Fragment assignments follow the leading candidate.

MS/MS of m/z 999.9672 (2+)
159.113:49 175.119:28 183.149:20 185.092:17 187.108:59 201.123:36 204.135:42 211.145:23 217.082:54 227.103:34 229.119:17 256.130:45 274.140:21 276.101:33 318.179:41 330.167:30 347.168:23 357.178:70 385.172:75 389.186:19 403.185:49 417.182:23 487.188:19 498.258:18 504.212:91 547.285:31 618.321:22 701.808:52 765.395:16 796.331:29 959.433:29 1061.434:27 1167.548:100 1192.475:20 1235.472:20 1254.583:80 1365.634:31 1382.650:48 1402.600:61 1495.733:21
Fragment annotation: 175.119 = y1; 185.092 = internal-SP; 201.123 = a2; 229.119 = b2; 276.101 = internal-QM[Oxidation]; 347.168 = y3; 357.178 = b3; 389.186 = internal-IQM[Oxidation]; 487.188 = b4-NH3; 504.212 = b4; 547.285 = y5; 618.321 = y6; 765.395 = y7; 1167.548 = y11; 1254.583 = y12; 1382.650 = y13; 1495.733 = y14
Sequence: DIQM[Oxidation]IQSPSSMFASLGDR (0.99)
Formula: C83H135N23O30S2
Monoisotopic mass: 1997.9187 Da
Error: +0.6 ppm
Cleavages seen: 11 of 17
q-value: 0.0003
Precursor neutral mass: 1997.920 Da
Specificity: one end was not made by the enzyme
Stretches of unproven order: D1-I2, P8-M11, S14-L15, G16-D17

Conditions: Digest: trypsin. MS instrument: Q Exactive HF | fragmentation: HCD.